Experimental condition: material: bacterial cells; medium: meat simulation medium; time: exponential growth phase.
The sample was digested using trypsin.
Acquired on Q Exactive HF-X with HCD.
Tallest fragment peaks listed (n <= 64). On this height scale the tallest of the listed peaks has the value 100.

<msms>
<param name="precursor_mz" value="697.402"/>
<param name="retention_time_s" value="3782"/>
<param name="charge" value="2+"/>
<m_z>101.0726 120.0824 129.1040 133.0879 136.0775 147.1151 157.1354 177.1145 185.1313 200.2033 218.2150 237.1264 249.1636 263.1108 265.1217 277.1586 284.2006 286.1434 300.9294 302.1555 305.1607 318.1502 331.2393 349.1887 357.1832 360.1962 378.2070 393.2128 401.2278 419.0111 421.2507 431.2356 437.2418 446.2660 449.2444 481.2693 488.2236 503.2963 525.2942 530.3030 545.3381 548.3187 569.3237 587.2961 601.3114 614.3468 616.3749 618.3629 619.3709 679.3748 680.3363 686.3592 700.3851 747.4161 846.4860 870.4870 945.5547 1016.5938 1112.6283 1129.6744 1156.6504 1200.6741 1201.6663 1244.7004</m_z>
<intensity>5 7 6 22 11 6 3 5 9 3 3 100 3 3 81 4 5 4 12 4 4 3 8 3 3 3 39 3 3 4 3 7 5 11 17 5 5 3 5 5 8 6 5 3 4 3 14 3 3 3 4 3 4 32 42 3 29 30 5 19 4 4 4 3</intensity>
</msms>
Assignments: 147.1151 -> y_1, 331.2393 -> y_3, 446.2660 -> y_4, 545.3381 -> y_5, 616.3749 -> y_6, 747.4161 -> y_7, 846.4860 -> y_8, 945.5547 -> y_9, 1016.5938 -> y_10, 1129.6744 -> y_11, 265.1217 -> b_2, 378.2070 -> b_3, 449.2444 -> b_4, 548.3187 -> b_5, 129.1040 -> y_1-H2O, 360.1962 -> b_3-H2O, 431.2356 -> b_4-H2O, 530.3030 -> b_5-H2O, 237.1264 -> a_2, 421.2507 -> a_4, 157.1354 -> int(LA-CO), 185.1313 -> int(LA), 249.1636 -> int(YL-CO), 277.1586 -> int(YL), 284.2006 -> int(LAV), 286.1434 -> int(AVD), 302.1555 -> int(VMA), 357.1832 -> int(AVDA), 401.2278 -> int(AVVM), 136.0775 -> imm(Y)
Best hit: TYLAVVMAVDALK [secure]
Formula: C64H108N14O18S; Intensity explained: 77%; From protein: PhoH-like protein (RAK27_04865, A0AAW9JN08); Measured neutral mass: 1392.789 Da; Order not shown by the fragments: T1-Y2, A11-L12